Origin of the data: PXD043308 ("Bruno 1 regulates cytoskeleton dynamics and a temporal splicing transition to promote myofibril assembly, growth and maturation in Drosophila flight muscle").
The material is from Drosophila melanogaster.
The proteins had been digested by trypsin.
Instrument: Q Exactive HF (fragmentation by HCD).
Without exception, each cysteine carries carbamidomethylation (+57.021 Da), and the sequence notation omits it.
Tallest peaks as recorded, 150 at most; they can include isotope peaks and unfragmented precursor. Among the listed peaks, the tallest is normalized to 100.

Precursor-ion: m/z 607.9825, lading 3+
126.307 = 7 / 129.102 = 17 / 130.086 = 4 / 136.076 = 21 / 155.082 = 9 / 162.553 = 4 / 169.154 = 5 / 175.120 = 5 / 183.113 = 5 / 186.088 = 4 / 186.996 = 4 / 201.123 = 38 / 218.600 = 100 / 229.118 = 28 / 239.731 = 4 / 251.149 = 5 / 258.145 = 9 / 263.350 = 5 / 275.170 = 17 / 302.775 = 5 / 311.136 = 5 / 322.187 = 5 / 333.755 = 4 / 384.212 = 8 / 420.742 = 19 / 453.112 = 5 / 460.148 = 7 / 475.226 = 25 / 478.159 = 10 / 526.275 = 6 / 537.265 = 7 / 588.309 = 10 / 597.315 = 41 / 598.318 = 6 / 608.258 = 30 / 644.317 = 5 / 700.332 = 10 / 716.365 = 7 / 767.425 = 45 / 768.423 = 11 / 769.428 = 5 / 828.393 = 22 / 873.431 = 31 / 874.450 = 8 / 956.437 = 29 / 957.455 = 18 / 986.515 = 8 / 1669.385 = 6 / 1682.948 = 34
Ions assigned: 275.170: y2; 537.265: y4; 700.332: y5; 828.393: y7; 956.437: y9; 251.149: b2; 322.187: b3; 526.275: b5; 597.315: b6; 767.425: b8; 384.212: b8^2+; 129.102: y1-H2O; 130.086: y1-NH3; 258.145: y2-NH3; 186.088: internal-GAG; 136.076: imm. Y; 598.318: b6 13C; 768.423: b8 13C; 769.428: b8 13C2
Putative peptide: HIAFGAIGVGAGAYFDQK
ID confidence: confident
PTMs: none; Elemental formula: C85H124N22O23; Error: +2.6 ppm; Bond coverage: 10 of 17; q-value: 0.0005; Protein's organism: Drosophila melanogaster; Precursor neutral mass: 1820.926 Da; Order not shown by the fragments: H1-I2, F4-G5, I7-G8, G10-A11, G12-A13, F15-D16, Q17-K18